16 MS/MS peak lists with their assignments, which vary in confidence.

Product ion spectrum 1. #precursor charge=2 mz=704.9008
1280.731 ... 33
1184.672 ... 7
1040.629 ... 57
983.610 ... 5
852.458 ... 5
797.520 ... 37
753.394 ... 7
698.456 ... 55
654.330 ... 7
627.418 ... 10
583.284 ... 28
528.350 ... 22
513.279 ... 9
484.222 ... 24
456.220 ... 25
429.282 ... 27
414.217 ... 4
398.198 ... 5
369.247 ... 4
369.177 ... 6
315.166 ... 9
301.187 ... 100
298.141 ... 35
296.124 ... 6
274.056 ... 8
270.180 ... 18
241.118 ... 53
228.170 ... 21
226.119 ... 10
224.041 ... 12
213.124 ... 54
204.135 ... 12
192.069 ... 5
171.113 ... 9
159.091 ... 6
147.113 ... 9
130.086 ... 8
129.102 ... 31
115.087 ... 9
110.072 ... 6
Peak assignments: 147.113 (y1), 204.135 (y2), 301.187 (y3), 429.282 (y4), 528.350 (y5), 627.418 (y6), 698.456 (y7), 797.520 (y8), 983.610 (y9), 1040.629 (y10), 1280.731 (y12), 226.119 (b3), 369.177 (b4), 129.102 (y1-18), 130.086 (y1-17), 171.113 (int. VA), 213.124 (int. PE(me)-28), 228.170 (int. VK), 241.118 (int. PE(me)), 270.180 (int. VAV), 298.141 (int. PE(me)G), 369.247 (int. VAVV), 484.222 (int. PE(me)GW), 583.284 (int. PE(me)GWV), 159.091 (W immonium)
Peptide candidates:
  GAPE(me)GWVAVVKPGK - 90%

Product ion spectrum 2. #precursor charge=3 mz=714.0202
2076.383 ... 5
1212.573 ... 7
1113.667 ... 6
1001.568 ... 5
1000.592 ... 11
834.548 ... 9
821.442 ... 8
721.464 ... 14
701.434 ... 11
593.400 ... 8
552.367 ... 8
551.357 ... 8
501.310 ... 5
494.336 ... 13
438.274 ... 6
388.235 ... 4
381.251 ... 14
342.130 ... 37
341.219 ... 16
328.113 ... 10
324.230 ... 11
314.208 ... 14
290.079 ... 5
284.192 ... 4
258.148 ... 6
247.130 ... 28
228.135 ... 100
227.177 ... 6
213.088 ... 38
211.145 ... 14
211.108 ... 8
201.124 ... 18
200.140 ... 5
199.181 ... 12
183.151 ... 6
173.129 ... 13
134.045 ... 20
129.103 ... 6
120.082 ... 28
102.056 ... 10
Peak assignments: 134.045 (y1), 247.130 (y2), 228.135 (b2), 341.219 (b3), 438.274 (b4), 551.357 (b5), 721.464 (b7), 834.548 (b8), 211.108 (b2-17), 200.140 (a2), 324.230 (int. IPI), 328.113 (int. DPD), 342.130 (int. PDE), 381.251 (int. PIIG), 494.336 (int. PIIGI), 593.400 (int. PIIGIV), 102.056 (E immonium)
Peptide candidates:
  LNIPIIGIVDTNC[+71.0371]DPDEID - 90%

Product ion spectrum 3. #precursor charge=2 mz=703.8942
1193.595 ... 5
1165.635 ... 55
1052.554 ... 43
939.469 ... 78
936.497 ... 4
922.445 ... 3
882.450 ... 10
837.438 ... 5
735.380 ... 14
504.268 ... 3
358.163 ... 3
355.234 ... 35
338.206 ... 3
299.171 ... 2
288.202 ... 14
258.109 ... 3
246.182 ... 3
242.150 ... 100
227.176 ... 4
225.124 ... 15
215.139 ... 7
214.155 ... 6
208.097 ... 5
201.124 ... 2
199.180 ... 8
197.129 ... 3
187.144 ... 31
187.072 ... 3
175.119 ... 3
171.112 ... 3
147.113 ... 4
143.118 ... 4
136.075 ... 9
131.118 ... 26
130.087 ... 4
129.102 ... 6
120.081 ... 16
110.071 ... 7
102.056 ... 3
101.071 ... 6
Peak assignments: 175.119 (y1), 735.380 (y6), 882.450 (y7), 939.469 (y8), 1052.554 (y9), 1165.635 (y10), 242.150 (b2), 355.234 (b3), 922.445 (y8-17), 225.124 (b2-17), 338.206 (b3-17), 214.155 (a2), 143.118 (int. IG-28), 171.112 (int. IG), 199.180 (int. LI-28), 227.176 (int. LI), 101.071 (Q immonium), 120.081 (F immonium)
Peptide candidates:
  IQLIGFGNFE(me)VR - 75%
  IQLIGFGNFEVR(me) - 10%
The site of the modification is ambiguous.

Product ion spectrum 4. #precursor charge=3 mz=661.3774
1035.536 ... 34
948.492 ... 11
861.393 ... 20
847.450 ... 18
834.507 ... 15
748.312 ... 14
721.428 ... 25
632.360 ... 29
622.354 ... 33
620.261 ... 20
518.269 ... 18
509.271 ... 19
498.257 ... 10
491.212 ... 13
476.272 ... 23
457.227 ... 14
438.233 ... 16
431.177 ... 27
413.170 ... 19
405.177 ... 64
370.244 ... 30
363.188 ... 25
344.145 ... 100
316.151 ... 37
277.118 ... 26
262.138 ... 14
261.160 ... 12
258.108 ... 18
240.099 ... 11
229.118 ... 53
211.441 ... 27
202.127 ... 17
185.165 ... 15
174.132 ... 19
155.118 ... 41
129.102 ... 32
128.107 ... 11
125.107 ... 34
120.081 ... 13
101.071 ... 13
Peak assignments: 262.138 (y2), 363.188 (y3), 476.272 (y4), 632.360 (y6), 847.450 (y8), 948.492 (y9), 1035.536 (y10), 518.269 (y10^2+), 721.428 (b8), 834.507 (b9), 129.102 (y1-18), 509.271 (y10-18^2+), 622.354 (y12-18^2+), 185.165 (a2), 101.071 (Q immonium)
Peptide candidates:
  VLN(-nh3)GLGIAIISTSQGVLTDK - 35%

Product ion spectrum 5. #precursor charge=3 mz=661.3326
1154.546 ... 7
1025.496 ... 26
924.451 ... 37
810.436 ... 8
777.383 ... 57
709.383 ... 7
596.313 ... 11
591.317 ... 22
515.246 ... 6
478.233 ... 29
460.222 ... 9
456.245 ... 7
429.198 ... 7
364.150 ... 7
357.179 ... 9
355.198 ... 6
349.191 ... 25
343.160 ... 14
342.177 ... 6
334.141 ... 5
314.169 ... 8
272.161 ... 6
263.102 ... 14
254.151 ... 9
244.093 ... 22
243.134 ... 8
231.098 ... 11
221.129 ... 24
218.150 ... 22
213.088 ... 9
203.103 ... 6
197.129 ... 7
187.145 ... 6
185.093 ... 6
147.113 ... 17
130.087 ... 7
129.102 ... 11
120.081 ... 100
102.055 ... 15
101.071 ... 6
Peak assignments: 147.113 (y1), 218.150 (y2), 349.191 (y3), 478.233 (y4), 591.317 (y5), 777.383 (y7), 924.451 (y8), 1025.496 (y9), 1154.546 (y10), 343.160 (b3), 456.245 (b4), 129.102 (y1-18), 130.087 (y1-17), 460.222 (y4-18), 709.383 (b7-18), 810.436 (b8-18), 203.103 (int. TE-28), 213.088 (int. TE-18), 231.098 (int. TE), 243.134 (int. IE), 244.093 (int. N(deam)Q), 254.151 (int. IGT-18), 263.102 (int. FD), 272.161 (int. IGT), 314.169 (int. AIE), 334.141 (int. FDA), 357.179 (int. N(deam)QI), 364.150 (int. TFD), 429.198 (int. DAIE), 101.071 (Q immonium), 102.055 (E immonium), 120.081 (F immonium)
Peptide candidates:
  VN(deam)QIGTLTETFDAIEMAK - 80%
  VNQ(deam)IGTLTETFDAIEMAK - 15%
The site of the modification is ambiguous.

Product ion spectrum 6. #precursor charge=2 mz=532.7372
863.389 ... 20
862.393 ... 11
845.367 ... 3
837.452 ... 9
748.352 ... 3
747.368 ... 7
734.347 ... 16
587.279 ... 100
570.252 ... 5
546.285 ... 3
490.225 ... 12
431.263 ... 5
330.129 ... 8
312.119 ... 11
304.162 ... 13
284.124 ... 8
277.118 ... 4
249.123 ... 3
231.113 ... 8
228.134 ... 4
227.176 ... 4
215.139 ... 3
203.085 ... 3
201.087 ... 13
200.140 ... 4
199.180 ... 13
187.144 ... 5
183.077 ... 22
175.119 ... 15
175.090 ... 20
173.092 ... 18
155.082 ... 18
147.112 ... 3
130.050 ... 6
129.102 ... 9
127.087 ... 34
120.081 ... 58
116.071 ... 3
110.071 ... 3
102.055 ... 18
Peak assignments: 175.119 (y1), 304.162 (y2), 490.225 (y4), 587.279 (y5), 734.347 (y6), 863.389 (y7), 201.087 (b2), 330.129 (b3), 570.252 (y5-17), 183.077 (b2-18), 312.119 (b3-18), 102.055 (a1), 173.092 (a2), 127.087 (int. PG-28), 155.082 (int. PG), 249.123 (int. EF-28), 277.118 (int. EF), 284.124 (int. PGE), 120.081 (F immonium)
Peptide candidates:
  EAEFPGEER as its M+1 isotope - 85%

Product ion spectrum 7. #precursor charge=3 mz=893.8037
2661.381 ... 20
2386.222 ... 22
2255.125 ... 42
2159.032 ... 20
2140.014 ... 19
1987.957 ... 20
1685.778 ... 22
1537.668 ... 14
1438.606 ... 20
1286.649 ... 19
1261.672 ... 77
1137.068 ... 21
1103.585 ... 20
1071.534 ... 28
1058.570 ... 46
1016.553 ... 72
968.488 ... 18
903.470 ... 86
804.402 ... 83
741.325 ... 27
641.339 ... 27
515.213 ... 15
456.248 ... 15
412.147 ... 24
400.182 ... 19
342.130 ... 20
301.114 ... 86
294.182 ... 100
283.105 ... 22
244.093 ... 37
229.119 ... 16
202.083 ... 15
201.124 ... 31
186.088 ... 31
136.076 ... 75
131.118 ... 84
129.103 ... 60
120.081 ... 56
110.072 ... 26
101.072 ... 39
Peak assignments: 294.182 (y2), 1058.570 (y10), 641.339 (b5), 804.402 (b6), 903.470 (b7), 1016.553 (b8), 1103.585 (b9), 1987.957 (b18), 1137.068 (b21^2+), 2386.222 (b22), 129.103 (y1-18), 1286.649 (b11-18), 1071.534 (b20-18^2+), 2255.125 (b21-18), 201.124 (int. LS), 202.083 (int. SN), 101.072 (Q immonium), 110.072 (H immonium), 120.081 (F immonium), 136.076 (Y immonium)
Peptide candidates:
  RQELNYVLSNSLGFGGHN(deam)ATLIFK - 45%
  RQELNYVLSNSLGFGGHNATLIFK as its M+1 isotope - 30%

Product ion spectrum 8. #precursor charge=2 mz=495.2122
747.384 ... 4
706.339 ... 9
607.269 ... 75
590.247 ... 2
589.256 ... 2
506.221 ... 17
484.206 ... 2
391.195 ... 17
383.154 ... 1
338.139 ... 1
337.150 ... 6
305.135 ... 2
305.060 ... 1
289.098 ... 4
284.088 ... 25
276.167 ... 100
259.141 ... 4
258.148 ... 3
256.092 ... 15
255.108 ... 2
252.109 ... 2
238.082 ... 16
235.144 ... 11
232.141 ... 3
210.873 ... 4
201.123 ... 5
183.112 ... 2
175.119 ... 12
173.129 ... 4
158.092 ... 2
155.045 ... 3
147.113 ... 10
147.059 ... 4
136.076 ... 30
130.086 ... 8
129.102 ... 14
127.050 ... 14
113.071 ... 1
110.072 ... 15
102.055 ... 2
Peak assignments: 175.119 (y1), 276.167 (y2), 391.195 (y3), 506.221 (y4), 607.269 (y5), 706.339 (y6), 155.045 (b2), 284.088 (b3), 383.154 (b4), 484.206 (b5), 158.092 (y1-17), 259.141 (y2-17), 589.256 (y5-18), 590.247 (y5-17), 127.050 (a2), 256.092 (a3), 173.129 (int. VT-28), 183.112 (int. VT-18), 201.123 (int. VT), 102.055 (E immonium)
Peptide candidates:
  D(-h2o)GEVTDDTR - 65%
  DGE(-h2o)VTDDTR - 20%
The site of the modification is ambiguous.

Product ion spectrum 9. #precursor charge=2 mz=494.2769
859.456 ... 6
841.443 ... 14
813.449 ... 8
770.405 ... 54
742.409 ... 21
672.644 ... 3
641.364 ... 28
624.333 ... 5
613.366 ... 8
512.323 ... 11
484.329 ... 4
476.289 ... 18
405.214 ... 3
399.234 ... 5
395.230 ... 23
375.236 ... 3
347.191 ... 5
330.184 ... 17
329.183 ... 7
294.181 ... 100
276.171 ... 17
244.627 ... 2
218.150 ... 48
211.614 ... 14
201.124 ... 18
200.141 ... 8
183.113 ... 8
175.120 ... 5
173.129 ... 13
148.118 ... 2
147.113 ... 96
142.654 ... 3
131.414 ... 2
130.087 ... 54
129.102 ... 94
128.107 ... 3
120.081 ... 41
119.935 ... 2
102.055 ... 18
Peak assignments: 147.113 (y1), 218.150 (y2), 347.191 (y3), 399.234 (b3), 512.323 (b4), 641.364 (b5), 770.405 (b6), 841.443 (b7), 129.102 (y1-18), 130.087 (y1-17), 200.141 (y2-18), 201.124 (y2-17), 329.183 (y3-18), 624.333 (b5-17), 613.366 (a5), 742.409 (a6), 813.449 (a7), 102.055 (E immonium), 148.118 (y1 13C)
Peptide candidates:
  RVE(me)IEEAK - 45%
  R(me)VEIEEAK - 40%
The site of the modification is ambiguous.

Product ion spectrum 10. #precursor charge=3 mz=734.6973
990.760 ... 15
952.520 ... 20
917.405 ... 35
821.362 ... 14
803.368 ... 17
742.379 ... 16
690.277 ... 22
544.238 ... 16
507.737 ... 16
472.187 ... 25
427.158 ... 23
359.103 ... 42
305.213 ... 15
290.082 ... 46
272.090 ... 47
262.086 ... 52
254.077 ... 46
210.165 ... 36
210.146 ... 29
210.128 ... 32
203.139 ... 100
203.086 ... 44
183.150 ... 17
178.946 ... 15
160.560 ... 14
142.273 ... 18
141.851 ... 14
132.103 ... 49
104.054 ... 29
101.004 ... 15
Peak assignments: 132.103 (y1), 203.139 (y2), 290.082 (b2), 690.277 (b6), 803.368 (b7), 917.405 (b8), 359.103 (b3-18), 472.187 (b4-18), 262.086 (a2), 203.086 (int. MA), 104.054 (M immonium)
Peptide candidates:
  DC[+71.0371]SIAEINPLVVTGDGNVMAL - 90%

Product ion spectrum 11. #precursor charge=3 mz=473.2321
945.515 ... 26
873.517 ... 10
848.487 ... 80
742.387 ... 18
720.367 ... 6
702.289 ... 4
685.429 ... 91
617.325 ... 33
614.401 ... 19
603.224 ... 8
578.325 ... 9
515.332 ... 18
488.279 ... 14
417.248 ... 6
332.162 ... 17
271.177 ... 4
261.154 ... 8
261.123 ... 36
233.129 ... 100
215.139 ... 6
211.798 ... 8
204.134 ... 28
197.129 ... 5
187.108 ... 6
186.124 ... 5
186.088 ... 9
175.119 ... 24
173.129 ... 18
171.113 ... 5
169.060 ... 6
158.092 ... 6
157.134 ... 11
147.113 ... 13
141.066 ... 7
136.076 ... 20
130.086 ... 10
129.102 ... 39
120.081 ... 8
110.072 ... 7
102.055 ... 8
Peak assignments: no assignments
Peptide candidates: unidentified

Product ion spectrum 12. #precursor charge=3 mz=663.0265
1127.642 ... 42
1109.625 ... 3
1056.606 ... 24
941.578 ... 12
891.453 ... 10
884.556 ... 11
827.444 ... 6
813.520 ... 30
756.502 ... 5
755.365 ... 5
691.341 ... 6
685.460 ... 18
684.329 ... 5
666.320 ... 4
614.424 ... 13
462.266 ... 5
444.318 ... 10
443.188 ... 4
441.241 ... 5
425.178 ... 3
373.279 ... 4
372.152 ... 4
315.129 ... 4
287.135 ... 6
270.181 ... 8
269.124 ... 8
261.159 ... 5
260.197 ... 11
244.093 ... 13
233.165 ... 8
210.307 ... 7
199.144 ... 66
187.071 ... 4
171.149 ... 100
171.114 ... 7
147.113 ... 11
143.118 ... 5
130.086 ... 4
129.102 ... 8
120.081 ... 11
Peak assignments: 462.266 (y4), 691.341 (y6), 891.453 (y8), 827.444 (b7)
Peptide candidates:
  YRPQ(deam)APIVAVTVNDSISR - 45%

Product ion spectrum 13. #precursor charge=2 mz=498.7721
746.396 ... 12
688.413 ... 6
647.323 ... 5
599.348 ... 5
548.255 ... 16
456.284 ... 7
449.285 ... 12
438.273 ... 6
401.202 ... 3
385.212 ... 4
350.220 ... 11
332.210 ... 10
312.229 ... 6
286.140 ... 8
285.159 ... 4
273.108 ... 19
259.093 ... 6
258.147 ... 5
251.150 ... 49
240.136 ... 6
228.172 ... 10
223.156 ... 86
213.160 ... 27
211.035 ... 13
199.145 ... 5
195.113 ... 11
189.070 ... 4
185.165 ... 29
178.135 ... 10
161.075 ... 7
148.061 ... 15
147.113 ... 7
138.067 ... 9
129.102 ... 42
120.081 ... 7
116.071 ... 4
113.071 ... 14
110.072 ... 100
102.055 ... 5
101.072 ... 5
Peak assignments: 148.061 (y1), 548.255 (y4), 647.323 (y5), 746.396 (y6), 251.150 (b2), 350.220 (b3), 449.285 (b4), 273.108 (y2-18), 332.210 (b3-18), 688.413 (b6-18), 223.156 (a2), 185.165 (int. IV-28), 199.145 (int. VV), 213.160 (int. IV), 228.172 (int. VK), 240.136 (int. KE-18), 258.147 (int. KE), 312.229 (int. IVV), 401.202 (int. KEE(me)), 456.284 (int. VVKE), 102.055 (E immonium), 110.072 (H immonium)
Peptide candidates:
  HIVVKEE(me)E - 85%

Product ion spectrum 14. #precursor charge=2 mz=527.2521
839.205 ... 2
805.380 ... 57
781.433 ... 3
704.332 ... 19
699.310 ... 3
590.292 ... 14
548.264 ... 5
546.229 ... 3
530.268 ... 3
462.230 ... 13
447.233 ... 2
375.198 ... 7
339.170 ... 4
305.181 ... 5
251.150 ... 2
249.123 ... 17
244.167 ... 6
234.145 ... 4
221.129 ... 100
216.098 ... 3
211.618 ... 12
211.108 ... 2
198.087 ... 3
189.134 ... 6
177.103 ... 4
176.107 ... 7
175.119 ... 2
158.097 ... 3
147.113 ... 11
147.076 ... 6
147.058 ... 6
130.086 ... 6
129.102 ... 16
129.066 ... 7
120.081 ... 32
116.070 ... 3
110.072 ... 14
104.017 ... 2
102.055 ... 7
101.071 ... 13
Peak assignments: 175.119 (y1), 375.198 (y3), 462.230 (y4), 590.292 (y5), 704.332 (y6), 805.380 (y7), 249.123 (b2), 221.129 (a2), 198.087 (int. TN-18), 216.098 (int. TN), 101.071 (Q immonium), 120.081 (F immonium)
Peptide candidates:
  TFTNQSGE(me)R - 80%
  TFTNQSGER(me) - 10%
The site of the modification is ambiguous.

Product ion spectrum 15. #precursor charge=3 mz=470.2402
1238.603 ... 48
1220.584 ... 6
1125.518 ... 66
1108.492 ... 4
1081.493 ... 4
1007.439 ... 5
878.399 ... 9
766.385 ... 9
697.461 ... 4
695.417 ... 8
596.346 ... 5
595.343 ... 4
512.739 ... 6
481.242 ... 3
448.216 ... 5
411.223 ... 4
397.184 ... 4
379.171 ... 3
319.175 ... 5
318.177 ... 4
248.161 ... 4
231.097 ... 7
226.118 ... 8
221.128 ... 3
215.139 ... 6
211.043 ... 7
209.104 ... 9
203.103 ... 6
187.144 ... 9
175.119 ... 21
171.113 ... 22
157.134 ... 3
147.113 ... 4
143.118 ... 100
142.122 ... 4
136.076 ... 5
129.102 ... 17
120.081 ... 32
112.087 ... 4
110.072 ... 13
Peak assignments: 175.119 (y1), 318.177 (y2), 481.242 (y3), 319.175 (y4^2+), 766.385 (y5), 448.216 (y6^2+), 512.739 (y7^2+), 1125.518 (y8), 1238.603 (y9), 171.113 (b2), 878.399 (y6-17), 1007.439 (y7-17), 1108.492 (y8-17), 1220.584 (y9-18), 143.118 (a2), 187.144 (int. IT-28), 203.103 (int. TE-28), 215.139 (int. IT), 231.097 (int. TE), 112.087 (R-17 immonium), 136.076 (Y immonium)
Peptide candidates:
  GLITEEERYE(me)R - 90%

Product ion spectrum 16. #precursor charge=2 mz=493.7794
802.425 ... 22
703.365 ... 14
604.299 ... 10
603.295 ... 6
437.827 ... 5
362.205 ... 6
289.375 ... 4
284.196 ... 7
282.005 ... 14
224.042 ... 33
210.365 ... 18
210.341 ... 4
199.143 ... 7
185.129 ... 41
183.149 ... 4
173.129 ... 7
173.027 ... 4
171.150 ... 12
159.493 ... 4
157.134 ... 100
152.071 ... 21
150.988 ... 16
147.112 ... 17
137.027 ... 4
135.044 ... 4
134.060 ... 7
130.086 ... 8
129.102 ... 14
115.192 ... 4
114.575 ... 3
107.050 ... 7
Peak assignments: 147.112 (y1), 604.299 (y5), 703.365 (y6), 802.425 (y7), 185.129 (b2), 284.196 (b3), 129.102 (y1-18), 130.086 (y1-17), 157.134 (a2), 171.150 (int. VV-28), 199.143 (int. VV)
Peptide candidates:
  AIVVQEAQ(deam)K - 50%
  AIVVQ(deam)EAQK - 50%
The site of the modification is ambiguous.

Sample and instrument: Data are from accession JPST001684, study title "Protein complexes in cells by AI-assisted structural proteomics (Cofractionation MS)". This sample is of Bacillus subtilis subsp. subtilis str. 168 origin. The digestion used trypsin. Mass spectrometer used: Q Exactive.